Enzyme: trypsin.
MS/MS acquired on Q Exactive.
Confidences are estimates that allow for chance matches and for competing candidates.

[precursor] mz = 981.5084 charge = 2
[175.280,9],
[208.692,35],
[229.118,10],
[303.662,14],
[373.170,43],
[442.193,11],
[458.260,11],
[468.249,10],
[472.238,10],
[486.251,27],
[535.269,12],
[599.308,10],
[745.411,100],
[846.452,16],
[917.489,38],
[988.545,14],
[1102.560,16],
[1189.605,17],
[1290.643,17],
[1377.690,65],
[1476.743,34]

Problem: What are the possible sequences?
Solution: GSLDIVSTSNAATPLTTADK
Chance of being right: 99%

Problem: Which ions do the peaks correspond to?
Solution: 229.118 = int. LD, 373.170 = b4, 458.260 = a5, 468.249 = b5-H2O, 486.251 = b5, 535.269 = y5, 745.411 = y7, 846.452 = y8, 917.489 = y9, 988.545 = y10, 1102.560 = y11, 1189.605 = y12, 1290.643 = y13, 1377.690 = y14, 1476.743 = y15

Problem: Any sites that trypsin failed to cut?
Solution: None were missed.